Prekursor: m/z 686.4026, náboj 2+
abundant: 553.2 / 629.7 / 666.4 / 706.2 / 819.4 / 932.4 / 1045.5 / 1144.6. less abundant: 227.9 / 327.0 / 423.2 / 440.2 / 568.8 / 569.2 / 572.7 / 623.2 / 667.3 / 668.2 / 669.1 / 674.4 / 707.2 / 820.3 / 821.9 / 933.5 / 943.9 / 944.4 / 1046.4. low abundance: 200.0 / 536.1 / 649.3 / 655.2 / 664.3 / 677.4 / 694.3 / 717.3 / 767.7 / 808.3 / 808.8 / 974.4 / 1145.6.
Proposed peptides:
1. NIVIIIPSFAER 99%
Molecular formula: C64H106N16O17
Error: -1.1 ppm
Explained intensity: 85%
Measured neutral mass: 1370.791 Da
Order taken from the database: P7-R12
What each peak is: 706.2 is y6 | 819.4 is y7 | 932.4 is y8 | 1045.5 is y9 | 1144.6 is y10 | 572.7 is y10(2+) | 629.7 is y11(2+) | 227.9 is b2 | 327.0 is b3 | 440.2 is b4 | 553.2 is b5 | 666.4 is b6 | 423.2 is b4-NH3 | 536.1 is b5-NH3 | 649.3 is b6-NH3 | 200.0 is a2 | 677.4 is parent-H2O(2+) | 667.3 is b6 13C | 707.2 is y6 13C | 820.3 is y7 13C | 933.5 is y8 13C | 1046.4 is y9 13C | 1145.6 is y10 13C

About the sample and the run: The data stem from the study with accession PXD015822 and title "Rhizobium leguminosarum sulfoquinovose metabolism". The biological source of the sample is Rhizobium cf. leguminosarum. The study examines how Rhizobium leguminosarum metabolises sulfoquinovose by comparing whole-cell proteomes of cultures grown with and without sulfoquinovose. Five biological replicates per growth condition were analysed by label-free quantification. Recorded for this sample: material: whole cell lysate; treatment: sulfoquinovose. Proteins were proteolysed with trypsin. Acquired on LTQ Orbitrap Elite with CID. Expect fragment mass errors of up to 0.5 m/z.